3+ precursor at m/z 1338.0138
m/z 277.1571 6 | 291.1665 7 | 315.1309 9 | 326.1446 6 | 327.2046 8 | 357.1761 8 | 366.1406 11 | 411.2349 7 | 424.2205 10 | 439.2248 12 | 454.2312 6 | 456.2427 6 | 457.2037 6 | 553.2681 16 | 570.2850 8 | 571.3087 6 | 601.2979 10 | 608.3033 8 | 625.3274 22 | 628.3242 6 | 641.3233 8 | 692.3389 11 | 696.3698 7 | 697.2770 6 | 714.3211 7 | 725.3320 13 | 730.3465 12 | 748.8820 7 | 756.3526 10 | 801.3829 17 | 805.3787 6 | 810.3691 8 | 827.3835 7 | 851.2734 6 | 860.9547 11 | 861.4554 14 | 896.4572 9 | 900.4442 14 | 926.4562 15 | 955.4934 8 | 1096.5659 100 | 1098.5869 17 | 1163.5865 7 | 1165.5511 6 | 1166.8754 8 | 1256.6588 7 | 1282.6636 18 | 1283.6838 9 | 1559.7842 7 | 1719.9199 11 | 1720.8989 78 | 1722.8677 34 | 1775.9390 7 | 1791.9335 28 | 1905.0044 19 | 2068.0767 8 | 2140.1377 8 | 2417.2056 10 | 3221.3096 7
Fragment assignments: {"y3 +GSK": 291.1665, "y4 +Y": 454.2312, "y5 +F": 601.2979, "y6 +E": 730.3465, "y7 +A": 801.3829, "y8 +V": 900.4442, "y10 +PV": 1096.5659, "y11 +K(cm)": 1282.6636, "y15": 1720.8989, "y15 2+": 860.9547, "y16 +A": 1791.9335, "y16 2+": 896.4572, "y17 +L": 1905.0044, "y18 +Y": 2068.0767, "y21 +YDA": 2417.2056, "b4": 327.2046, "b6 +NE": 570.2850, "b7 +A": 641.3233, "b8 +D": 756.3526, "b9 +A": 827.3835, "b10 +V": 926.4562, "b5-NH3": 424.2205, "b6-NH3": 553.2681, "b9-NH3": 810.3691, "internal YL": 277.1571, "internal ANE": 315.1309, "internal PNN": 326.1446, "internal ADAV": 357.1761, "internal PNNLK(cm)": 625.3274, "y15 2+ isotope": 861.4554}
Best candidate: AIAANEADAVTLDAGLVYDAYLAPNNLK(cm)PVVAEFYGSK, 0.75

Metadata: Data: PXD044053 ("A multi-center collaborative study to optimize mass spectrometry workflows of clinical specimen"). Source organism: Homo sapiens. Protease: trypsin. Frag. method: HCD.